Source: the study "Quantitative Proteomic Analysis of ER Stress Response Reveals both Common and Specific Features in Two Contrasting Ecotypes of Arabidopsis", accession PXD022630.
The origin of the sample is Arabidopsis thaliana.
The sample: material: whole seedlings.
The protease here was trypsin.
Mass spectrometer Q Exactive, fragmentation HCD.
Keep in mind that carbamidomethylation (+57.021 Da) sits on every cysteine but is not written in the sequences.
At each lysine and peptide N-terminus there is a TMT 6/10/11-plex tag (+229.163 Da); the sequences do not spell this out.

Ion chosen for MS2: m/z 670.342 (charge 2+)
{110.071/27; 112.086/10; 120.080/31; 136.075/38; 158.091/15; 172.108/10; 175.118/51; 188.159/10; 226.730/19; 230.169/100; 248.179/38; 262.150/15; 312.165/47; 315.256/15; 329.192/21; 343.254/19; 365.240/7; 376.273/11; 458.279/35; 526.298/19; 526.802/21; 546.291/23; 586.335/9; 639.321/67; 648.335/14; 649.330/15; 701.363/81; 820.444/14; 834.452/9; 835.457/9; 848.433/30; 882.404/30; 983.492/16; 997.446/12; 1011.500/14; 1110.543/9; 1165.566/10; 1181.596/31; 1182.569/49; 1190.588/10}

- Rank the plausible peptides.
  LDQDFYPGR, 0.99

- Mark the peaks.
  y1 = 175.12; y3 = 329.19; y5 = 639.32; y7 = 882.40; b1 = 343.25; b2 = 458.28; b3 = 586.34; b4 = 701.36; b5 = 848.43; b6 = 1011.50; b8 = 1165.57; y1-NH3 = 158.09; y3-NH3 = 312.17; a1 = 315.26; a5 = 820.44; a6 = 983.49; immonium R-NH3 = 112.09; immonium F = 120.08; immonium Y = 136.08; intact tag = 230.17

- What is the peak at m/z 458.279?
  The ion observed at m/z 458.279 is b2. It represents the first 2 residues (LD), charge 1+.

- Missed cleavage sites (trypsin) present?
  No.

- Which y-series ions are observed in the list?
  y1, y3, y5 and y7.